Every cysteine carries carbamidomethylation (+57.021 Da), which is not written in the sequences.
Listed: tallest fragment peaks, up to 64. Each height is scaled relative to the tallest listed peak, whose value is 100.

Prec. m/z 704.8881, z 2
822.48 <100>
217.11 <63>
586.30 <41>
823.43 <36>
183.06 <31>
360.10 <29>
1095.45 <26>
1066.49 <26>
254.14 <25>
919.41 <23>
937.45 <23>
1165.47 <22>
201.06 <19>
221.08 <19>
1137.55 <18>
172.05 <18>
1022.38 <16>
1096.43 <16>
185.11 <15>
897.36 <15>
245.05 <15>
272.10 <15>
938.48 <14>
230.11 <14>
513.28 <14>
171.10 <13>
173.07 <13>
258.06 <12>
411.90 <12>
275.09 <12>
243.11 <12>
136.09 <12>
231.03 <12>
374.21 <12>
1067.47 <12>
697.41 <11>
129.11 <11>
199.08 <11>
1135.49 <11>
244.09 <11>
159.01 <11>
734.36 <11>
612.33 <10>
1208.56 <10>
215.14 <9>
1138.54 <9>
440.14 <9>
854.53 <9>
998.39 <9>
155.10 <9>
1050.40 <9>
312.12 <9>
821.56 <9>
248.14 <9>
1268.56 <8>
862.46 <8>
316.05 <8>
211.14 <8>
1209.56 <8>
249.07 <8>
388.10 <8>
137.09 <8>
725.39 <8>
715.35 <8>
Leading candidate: LSAAEDPLVQSLR[Label:13C(6)15N(4)] [99%]
Elemental formula: C54[13C]6H103N13[15N]4O21
Theoretical neutral mass: 1407.7597 Da
Precursor mass error: +1.4 ppm
Cleavages seen: 9 of 12
Protein: Lanosterol synthase (LSS, P48449)
Species: Homo sapiens
Fragment annotation: 185.11 [y1] | 513.28 [y4] | 612.33 [y5] | 725.39 [y6] | 822.48 [y7] | 411.90 [y7++] | 937.45 [y8] | 1066.49 [y9] | 1137.55 [y10] | 1208.56 [y11] | 201.06 [b2] | 272.10 [b3] | 183.06 [b2-H2O] | 254.14 [b3-H2O] | 823.43 [y7 iso1] | 938.48 [y8 iso1] | 1067.47 [y9 iso1] | 1138.54 [y10 iso1] | 1209.56 [y11 iso1]

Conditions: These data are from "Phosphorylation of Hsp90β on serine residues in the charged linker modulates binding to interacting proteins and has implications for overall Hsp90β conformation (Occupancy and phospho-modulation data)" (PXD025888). Source species: Homo sapiens. Measured on Orbitrap Fusion. Expect fragment mass errors of up to 0.5 m/z.